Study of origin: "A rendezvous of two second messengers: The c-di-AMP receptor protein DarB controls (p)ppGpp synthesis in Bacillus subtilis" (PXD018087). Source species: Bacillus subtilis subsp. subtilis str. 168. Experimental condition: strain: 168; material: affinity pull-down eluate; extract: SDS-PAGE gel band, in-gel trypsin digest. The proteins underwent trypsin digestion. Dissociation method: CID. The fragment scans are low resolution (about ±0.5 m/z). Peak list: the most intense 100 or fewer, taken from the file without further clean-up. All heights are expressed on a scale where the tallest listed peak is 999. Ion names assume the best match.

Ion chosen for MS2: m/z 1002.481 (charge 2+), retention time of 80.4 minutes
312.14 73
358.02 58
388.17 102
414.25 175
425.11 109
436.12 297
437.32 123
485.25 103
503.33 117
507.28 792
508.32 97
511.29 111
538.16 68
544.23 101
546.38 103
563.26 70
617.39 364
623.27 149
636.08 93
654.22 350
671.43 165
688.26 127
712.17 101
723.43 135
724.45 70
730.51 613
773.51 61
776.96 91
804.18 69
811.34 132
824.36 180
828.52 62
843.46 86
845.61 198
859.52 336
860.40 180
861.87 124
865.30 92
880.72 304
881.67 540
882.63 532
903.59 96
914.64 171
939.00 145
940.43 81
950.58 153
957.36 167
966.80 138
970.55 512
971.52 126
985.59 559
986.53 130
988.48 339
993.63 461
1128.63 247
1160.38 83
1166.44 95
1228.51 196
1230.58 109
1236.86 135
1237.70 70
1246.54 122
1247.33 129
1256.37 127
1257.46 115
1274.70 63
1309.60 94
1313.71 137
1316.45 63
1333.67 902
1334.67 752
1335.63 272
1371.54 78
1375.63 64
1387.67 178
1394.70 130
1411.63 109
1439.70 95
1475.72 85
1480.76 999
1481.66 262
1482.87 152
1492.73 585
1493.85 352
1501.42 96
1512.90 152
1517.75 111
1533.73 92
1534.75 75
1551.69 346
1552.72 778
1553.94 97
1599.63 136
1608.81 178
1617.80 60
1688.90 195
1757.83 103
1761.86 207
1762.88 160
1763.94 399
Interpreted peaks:
mz,ion
388.17,y3
503.33,y4
617.39,y5
730.51,y6
859.52,y7
988.48,y8
1246.54,y10
1333.67,y11
1480.76,y12
1551.69,y13
1761.86,y15
881.67,y15^2
671.43,b6
1274.70,b11
1387.67,b12
1533.73,y13-H2O
507.28,b5-NH3
1128.63,b10-NH3
312.14,a3
993.63,precursor-H2O^2
508.32,b5-NH3 iso1
860.40,y7 iso1
1334.67,y11 iso1
1481.66,y12 iso1
1762.88,y15 iso1
What it could be:
1) QNPIAFSEEEEINDQLK - 0.99
Mods: none; Theoretical neutral mass: 2002.9484 Da; Intensity explained: 41%; Bond coverage: 11 of 16; Source protein: Transcriptional regulatory protein LevR (levR, P23914); Location: 877-893; Organism: Bacillus subtilis